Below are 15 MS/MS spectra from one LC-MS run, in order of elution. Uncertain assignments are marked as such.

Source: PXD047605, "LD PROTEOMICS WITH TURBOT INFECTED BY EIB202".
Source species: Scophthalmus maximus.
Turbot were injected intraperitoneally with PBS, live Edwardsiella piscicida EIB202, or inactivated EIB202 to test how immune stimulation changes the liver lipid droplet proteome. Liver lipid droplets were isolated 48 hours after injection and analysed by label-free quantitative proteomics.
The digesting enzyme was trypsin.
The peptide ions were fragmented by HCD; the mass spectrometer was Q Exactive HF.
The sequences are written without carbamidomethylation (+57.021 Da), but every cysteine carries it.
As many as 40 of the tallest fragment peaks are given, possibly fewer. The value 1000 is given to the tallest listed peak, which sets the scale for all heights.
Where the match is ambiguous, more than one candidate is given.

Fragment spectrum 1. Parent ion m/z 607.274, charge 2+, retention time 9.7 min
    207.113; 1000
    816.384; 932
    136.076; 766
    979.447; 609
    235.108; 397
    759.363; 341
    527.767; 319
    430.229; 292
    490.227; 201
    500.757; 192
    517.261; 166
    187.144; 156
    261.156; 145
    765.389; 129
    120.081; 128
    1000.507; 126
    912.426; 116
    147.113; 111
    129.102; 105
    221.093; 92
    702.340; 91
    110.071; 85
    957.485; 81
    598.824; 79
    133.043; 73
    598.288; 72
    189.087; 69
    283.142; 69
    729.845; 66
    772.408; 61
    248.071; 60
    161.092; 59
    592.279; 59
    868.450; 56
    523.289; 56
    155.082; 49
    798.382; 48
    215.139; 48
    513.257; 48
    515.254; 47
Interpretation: no reliable match

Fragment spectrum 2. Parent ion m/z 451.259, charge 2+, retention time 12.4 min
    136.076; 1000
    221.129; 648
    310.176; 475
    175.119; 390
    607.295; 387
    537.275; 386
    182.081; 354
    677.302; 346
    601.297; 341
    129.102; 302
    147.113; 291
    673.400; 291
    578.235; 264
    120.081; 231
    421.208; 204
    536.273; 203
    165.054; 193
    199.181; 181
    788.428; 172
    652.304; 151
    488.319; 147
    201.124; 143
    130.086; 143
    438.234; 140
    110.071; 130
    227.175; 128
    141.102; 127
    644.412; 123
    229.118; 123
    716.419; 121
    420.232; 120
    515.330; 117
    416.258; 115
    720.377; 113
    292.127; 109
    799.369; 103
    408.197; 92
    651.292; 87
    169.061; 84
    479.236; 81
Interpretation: LDSAVIQR [leaning, 80%]; or another sequence or form [doubtful, 20%]
Assigned peaks:
    136.076; 1000 (unknown)
    221.129; 648 (unknown)
    310.176; 475 (unknown)
    175.119; 390 (y1+)
    607.295; 387 (unknown)
    537.275; 386 (unknown)
    182.081; 354 (unknown)
    677.302; 346 (unknown)
    601.297; 341 (unknown)
    129.102; 302 (unknown)
    147.113; 291 (unknown)
    673.400; 291 (y6+)
    578.235; 264 (unknown)
    120.081; 231 (unknown)
    421.208; 204 (unknown)
    536.273; 203 (unknown)
    165.054; 193 (unknown)
    199.181; 181 (unknown)
    788.428; 172 (y7+)
    652.304; 151 (unknown)
    488.319; 147 (unknown)
    201.124; 143 (a2+)
    130.086; 143 (unknown)
    438.234; 140 (unknown)
    110.071; 130 (unknown)
    227.175; 128 (unknown)
    141.102; 127 (unknown)
    644.412; 123 (unknown)
    229.118; 123 (b2+)
    716.419; 121 (unknown)
    420.232; 120 (unknown)
    515.330; 117 (y4+)
    416.258; 115 (y3+)
    720.377; 113 (unknown)
    292.127; 109 (unknown)
    799.369; 103 (unknown)
    408.197; 92 (unknown)
    651.292; 87 (unknown)
    169.061; 84 (unknown)
    479.236; 81 (unknown)

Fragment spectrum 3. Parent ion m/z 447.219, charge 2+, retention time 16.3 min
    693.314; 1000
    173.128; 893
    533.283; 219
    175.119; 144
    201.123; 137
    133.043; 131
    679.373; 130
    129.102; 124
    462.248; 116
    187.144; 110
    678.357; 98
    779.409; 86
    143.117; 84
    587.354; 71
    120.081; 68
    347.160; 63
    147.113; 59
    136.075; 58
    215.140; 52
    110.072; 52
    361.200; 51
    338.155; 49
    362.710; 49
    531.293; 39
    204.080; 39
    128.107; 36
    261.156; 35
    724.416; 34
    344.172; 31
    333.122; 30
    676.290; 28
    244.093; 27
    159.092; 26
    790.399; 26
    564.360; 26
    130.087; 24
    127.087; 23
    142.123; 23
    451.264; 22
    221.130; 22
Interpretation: no peptide assigned

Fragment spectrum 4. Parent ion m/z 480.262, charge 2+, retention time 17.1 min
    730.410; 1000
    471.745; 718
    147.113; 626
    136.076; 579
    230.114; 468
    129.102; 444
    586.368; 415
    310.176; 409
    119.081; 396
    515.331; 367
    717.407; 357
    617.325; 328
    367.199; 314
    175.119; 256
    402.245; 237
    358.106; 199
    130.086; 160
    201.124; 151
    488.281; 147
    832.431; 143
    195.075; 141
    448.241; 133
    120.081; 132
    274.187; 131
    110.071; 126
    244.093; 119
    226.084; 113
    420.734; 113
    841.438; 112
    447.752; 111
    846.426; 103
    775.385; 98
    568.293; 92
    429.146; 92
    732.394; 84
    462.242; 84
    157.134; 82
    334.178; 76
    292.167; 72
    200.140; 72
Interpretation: TQLEEALR [leaning, 80%]; or another sequence or form [doubtful, 20%]
Assigned peaks:
    730.410; 1000 (y6+)
    471.745; 718 (p-NH3++)
    147.113; 626 (unknown)
    136.076; 579 (unknown)
    230.114; 468 (b2+)
    129.102; 444 (unknown)
    586.368; 415 (unknown)
    310.176; 409 (unknown)
    119.081; 396 (unknown)
    515.331; 367 (unknown)
    717.407; 357 (unknown)
    617.325; 328 (y5+)
    367.199; 314 (unknown)
    175.119; 256 (y1+)
    402.245; 237 (unknown)
    358.106; 199 (unknown)
    130.086; 160 (unknown)
    201.124; 151 (unknown)
    488.281; 147 (y4+)
    832.431; 143 (unknown)
    195.075; 141 (unknown)
    448.241; 133 (unknown)
    120.081; 132 (unknown)
    274.187; 131 (unknown)
    110.071; 126 (unknown)
    244.093; 119 (unknown)
    226.084; 113 (unknown)
    420.734; 113 (y7-H2O++)
    841.438; 112 (y7-NH3+)
    447.752; 111 (unknown)
    846.426; 103 (unknown)
    775.385; 98 (unknown)
    568.293; 92 (unknown)
    429.146; 92 (unknown)
    732.394; 84 (unknown)
    462.242; 84 (unknown)
    157.134; 82 (unknown)
    334.178; 76 (unknown)
    292.167; 72 (unknown)
    200.140; 72 (unknown)
Probably co-isolated: QDMALQVR/2 at m/z 480.75, with b2+ at 244.093, y2+ at 274.187, y3+ at 402.245, y4+ at 515.331, y5+ at 586.368, y6+ at 717.407, y7+ at 832.431

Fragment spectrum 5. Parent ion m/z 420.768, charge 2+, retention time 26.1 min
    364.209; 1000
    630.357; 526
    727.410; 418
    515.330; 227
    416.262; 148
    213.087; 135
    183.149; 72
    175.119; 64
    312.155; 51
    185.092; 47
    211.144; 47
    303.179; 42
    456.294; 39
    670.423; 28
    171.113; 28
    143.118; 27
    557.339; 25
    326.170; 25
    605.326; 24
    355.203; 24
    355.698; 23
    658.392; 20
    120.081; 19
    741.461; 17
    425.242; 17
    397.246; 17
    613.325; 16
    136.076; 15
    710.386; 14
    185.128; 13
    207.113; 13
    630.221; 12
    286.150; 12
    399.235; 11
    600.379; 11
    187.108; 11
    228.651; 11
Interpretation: VALTPALR [fairly confident, 85%]; or another sequence or form [doubtful, 15%]
Formula: C38H69N11O10; Monoisotopic mass: 839.5229 Da; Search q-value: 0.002
Assigned peaks:
    364.209; 1000 (unknown)
    630.357; 526 (unknown)
    727.410; 418 (unknown)
    515.330; 227 (unknown)
    416.262; 148 (unknown)
    213.087; 135 (unknown)
    183.149; 72 (unknown)
    175.119; 64 (y1+)
    312.155; 51 (unknown)
    185.092; 47 (unknown)
    211.144; 47 (unknown)
    303.179; 42 (unknown)
    456.294; 39 (y4+)
    670.423; 28 (y6+)
    171.113; 28 (b2+)
    143.118; 27 (a2+)
    557.339; 25 (y5+)
    326.170; 25 (unknown)
    605.326; 24 (unknown)
    355.203; 24 (unknown)
    355.698; 23 (unknown)
    658.392; 20 (unknown)
    120.081; 19 (unknown)
    741.461; 17 (y7+)
    425.242; 17 (unknown)
    397.246; 17 (unknown)
    613.325; 16 (unknown)
    136.076; 15 (unknown)
    710.386; 14 (unknown)
    185.128; 13 (unknown)
    207.113; 13 (unknown)
    630.221; 12 (unknown)
    286.150; 12 (unknown)
    399.235; 11 (unknown)
    600.379; 11 (unknown)
    187.108; 11 (unknown)
    228.651; 11 (y4++)
Probably co-isolated: LPDVLQR/2 at m/z 420.75, with b2+ at 211.144, y2+ at 303.179, b3+ at 326.170, y3+ at 416.262, b4+ at 425.242, y4+ at 515.330, y5+ at 630.357, y6+ at 727.410

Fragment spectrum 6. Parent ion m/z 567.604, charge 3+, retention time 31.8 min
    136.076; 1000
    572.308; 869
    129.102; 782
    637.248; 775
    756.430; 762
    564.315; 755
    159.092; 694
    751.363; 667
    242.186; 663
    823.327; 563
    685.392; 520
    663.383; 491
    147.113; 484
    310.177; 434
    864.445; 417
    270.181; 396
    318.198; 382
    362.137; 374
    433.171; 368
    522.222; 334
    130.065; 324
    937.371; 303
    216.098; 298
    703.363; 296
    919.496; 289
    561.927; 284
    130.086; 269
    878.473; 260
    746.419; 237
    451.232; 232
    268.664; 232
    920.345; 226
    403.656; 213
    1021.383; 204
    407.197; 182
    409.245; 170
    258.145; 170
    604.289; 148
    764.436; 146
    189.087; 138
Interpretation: none found
A peptide near this m/z would explain some peaks: ESYAIYVYK/2 at m/z 568.29, with y1+ at 147.113, y2+ at 310.177, y3+ at 409.245, y4+ at 572.308, y5+ at 685.392, y6+ at 756.430, y7+ at 919.496

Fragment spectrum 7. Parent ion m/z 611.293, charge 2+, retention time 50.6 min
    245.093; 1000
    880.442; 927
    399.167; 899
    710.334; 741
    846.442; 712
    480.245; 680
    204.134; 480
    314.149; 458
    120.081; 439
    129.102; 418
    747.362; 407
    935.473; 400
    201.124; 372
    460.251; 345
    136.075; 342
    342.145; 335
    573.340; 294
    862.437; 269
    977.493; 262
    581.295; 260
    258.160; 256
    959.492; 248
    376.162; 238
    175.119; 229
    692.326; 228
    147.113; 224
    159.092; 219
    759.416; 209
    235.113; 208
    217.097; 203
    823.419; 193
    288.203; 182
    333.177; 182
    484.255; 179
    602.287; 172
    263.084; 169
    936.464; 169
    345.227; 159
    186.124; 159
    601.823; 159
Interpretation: not identified

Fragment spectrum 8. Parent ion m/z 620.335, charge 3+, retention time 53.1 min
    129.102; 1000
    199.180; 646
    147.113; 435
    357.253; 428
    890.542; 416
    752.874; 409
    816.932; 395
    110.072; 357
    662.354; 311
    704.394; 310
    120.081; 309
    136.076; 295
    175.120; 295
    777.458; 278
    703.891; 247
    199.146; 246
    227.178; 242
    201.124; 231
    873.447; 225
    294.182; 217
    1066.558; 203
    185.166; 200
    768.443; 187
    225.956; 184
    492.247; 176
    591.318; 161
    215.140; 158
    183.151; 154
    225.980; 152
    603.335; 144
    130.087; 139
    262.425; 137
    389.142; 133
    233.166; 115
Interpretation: no confident match

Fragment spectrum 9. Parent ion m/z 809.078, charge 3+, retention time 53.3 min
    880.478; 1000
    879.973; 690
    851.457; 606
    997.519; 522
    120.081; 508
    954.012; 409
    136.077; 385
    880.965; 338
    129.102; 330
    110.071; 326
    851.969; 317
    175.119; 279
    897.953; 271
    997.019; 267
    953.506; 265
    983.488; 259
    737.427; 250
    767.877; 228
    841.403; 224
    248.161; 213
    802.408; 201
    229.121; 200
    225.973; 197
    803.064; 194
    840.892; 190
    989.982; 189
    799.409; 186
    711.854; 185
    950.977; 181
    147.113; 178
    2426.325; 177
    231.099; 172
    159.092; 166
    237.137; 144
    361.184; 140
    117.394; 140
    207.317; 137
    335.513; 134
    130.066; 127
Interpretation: no reliable match

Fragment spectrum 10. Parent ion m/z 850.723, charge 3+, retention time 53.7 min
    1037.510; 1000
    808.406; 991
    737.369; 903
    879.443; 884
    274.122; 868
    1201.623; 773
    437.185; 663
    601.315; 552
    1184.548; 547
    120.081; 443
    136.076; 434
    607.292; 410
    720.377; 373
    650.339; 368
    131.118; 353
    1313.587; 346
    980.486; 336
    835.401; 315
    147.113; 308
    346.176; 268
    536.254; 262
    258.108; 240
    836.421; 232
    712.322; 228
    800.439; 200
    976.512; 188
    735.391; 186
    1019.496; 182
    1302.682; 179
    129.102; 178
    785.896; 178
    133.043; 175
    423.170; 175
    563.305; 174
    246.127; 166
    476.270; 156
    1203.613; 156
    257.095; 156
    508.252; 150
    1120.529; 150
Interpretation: no reliable match
A peptide near this m/z would explain some peaks: LCYVALDFEQEM[+15.9949]GTAASSSSLEK/3 at m/z 851.39, with y1+ at 147.113, b2+ at 274.122, b3+ at 437.185, y4+ at 476.270, b4+ at 536.254, y5+ at 563.305, b5+ at 607.292, y6+ at 650.339, b6+ at 720.377, y7+ at 737.369, y8+ at 808.406, b7+ at 835.401, y9+ at 879.443, y10+ at 980.486, y11+ at 1037.510, y12+ at 1184.548, y13+ at 1313.587

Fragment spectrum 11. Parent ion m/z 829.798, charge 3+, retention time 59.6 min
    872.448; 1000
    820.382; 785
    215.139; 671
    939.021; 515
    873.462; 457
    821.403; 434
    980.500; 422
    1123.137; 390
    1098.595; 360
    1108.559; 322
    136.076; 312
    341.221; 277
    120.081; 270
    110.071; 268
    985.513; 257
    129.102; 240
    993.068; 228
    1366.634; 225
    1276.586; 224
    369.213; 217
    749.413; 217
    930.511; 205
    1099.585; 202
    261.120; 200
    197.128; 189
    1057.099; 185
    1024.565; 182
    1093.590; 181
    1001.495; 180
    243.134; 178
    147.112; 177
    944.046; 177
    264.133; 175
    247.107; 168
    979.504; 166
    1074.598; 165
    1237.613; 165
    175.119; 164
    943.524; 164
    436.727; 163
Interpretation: not identified

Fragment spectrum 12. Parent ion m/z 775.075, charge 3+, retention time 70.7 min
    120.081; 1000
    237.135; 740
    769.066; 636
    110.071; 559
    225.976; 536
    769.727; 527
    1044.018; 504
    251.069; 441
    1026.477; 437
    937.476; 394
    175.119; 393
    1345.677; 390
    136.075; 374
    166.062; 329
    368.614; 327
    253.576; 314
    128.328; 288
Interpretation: not identified

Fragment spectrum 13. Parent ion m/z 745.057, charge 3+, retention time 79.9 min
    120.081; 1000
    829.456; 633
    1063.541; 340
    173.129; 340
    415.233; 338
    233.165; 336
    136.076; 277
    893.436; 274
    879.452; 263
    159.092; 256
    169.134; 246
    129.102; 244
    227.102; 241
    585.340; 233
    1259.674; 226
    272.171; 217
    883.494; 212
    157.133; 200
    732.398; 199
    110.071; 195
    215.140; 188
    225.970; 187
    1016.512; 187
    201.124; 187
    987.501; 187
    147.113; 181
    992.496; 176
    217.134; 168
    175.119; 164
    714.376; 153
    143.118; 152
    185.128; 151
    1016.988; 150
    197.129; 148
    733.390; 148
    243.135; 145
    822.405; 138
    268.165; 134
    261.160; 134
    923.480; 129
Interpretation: ELPTGIYTVPVAVADLQDFGK [fairly confident, 85%]; or another sequence or form [doubtful, 15%]
Formula: C103H161N23O32; Monoisotopic mass: 2232.1678 Da; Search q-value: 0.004
Assigned peaks:
    120.081; 1000 (F immonium)
    829.456; 633 (unknown)
    1063.541; 340 (y10+)
    173.129; 340 (unknown)
    415.233; 338 (unknown)
    233.165; 336 (unknown)
    136.076; 277 (Y immonium)
    893.436; 274 (y8+)
    879.452; 263 (unknown)
    159.092; 256 (unknown)
    169.134; 246 (unknown)
    129.102; 244 (y1-H2O+)
    227.102; 241 (unknown)
    585.340; 233 (unknown)
    1259.674; 226 (y12+)
    272.171; 217 (unknown)
    883.494; 212 (unknown)
    157.133; 200 (unknown)
    732.398; 199 (unknown)
    110.071; 195 (unknown)
    215.140; 188 (a2+)
    225.970; 187 (unknown)
    1016.512; 187 (unknown)
    201.124; 187 (unknown)
    987.501; 187 (y19-NH3++)
    147.113; 181 (y1+)
    992.496; 176 (y9+)
    217.134; 168 (unknown)
    175.119; 164 (unknown)
    714.376; 153 (unknown)
    143.118; 152 (unknown)
    185.128; 151 (unknown)
    1016.988; 150 (unknown)
    197.129; 148 (unknown)
    733.390; 148 (unknown)
    243.135; 145 (b2+)
    822.405; 138 (y7+)
    268.165; 134 (internal PVA)
    261.160; 134 (unknown)
    923.480; 129 (unknown)

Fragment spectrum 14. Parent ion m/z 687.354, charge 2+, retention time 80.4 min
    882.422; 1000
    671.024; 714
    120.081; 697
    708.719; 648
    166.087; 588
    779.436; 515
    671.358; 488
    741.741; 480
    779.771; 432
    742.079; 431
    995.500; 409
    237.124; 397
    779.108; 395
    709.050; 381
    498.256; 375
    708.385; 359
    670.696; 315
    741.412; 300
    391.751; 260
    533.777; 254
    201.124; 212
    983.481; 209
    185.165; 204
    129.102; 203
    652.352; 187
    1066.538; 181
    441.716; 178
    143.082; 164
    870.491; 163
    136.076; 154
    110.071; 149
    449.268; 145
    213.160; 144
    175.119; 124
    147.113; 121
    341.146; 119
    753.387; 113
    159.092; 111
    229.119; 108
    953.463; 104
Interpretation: no reliable match

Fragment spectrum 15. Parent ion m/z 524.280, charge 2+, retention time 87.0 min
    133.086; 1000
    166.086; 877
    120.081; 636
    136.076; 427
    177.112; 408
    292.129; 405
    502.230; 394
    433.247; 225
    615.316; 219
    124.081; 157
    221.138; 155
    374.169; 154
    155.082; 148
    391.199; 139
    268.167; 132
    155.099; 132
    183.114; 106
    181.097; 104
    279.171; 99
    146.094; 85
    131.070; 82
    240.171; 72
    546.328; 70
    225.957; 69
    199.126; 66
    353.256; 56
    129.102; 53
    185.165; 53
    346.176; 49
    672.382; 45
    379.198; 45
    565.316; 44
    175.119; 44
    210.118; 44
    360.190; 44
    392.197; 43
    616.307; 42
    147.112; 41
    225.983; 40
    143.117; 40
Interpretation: unidentified